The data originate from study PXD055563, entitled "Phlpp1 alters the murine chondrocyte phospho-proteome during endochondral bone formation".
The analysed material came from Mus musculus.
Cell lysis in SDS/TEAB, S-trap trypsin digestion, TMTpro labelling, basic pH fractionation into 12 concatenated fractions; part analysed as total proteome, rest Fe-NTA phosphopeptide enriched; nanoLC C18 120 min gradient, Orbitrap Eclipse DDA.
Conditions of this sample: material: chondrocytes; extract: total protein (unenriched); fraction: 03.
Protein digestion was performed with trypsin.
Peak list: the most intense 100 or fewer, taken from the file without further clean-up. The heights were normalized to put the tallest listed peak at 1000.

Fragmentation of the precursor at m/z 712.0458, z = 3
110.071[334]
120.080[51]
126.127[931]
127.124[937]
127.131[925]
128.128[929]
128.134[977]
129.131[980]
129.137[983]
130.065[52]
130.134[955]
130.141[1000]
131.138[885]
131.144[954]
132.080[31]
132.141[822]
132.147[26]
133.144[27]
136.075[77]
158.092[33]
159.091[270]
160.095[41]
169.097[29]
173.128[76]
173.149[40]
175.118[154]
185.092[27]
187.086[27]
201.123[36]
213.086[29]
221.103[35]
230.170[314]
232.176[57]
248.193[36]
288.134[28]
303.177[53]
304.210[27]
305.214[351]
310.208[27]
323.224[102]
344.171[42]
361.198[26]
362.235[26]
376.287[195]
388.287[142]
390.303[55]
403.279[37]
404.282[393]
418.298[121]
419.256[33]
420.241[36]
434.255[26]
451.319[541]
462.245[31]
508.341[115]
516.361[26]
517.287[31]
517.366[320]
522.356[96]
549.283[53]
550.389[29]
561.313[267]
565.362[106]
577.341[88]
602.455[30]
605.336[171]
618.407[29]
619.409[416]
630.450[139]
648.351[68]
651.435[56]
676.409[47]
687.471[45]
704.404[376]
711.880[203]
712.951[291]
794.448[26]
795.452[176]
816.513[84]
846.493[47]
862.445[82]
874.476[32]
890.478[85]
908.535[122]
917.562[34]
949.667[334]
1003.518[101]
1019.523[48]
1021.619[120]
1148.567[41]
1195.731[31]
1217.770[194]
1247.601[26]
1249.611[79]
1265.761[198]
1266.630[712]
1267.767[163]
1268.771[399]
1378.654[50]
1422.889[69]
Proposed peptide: (+304.21)-GGWVWEETEHPAK(+304.21) (almost certain, 99%)
Calculated mass: 2133.1140 Da; Error: +0.7 ppm; Explained intensity: 67%; Bond coverage: 12 of 12; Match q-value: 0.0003; From protein: Pseudouridylate synthase 1 homolog (Pus1, Q9WU56); Protein positions: 51-63; Species: Mus musculus; Residues the ladder does not order: none
Peaks accounted for: 130.141 [reporter]; 129.137 [reporter]; 129.131 [reporter]; 128.134 [reporter]; 130.134 [reporter]; 131.144 [reporter]; 127.124 [reporter]; 126.127 [reporter]; 128.128 [reporter]; 127.131 [reporter]; 131.138 [reporter]; 132.141 [reporter]; 451.319 [y(1)]; 619.409 [y(3)]; 704.404 [b(4)]; 305.214 [intact tag]; 110.071 [imm H]; 159.091 [imm W]; 605.336 [b(3)]; 522.356 [y(2)]; 577.341 [a(3)]; 890.478 [b(5)]; 1249.611 [b(8)]; 1378.654 [b(9)]; 1019.523 [b(6)]; 676.409 [a(4)]; 1148.567 [b(7)]; 160.095 [imm W iso1]; 419.256 [b(2)]; 133.144 [reporter]; 310.208 [y(3)++]; 132.147 [reporter]; 434.255 [y(5)-H2O++]; 362.235 [b(1)]
Looks chimeric with: (+304.21)-VLLGETGK(+304.21) [z=2] - 508.341 [y(2)]; 517.366 [b(2)]; 630.450 [b(3)]; 687.471 [b(4)]; 795.452 [y(5)]; 816.513 [b(5)]; 908.535 [y(6)]; 917.562 [b(6)]; 1021.619 [y(7)]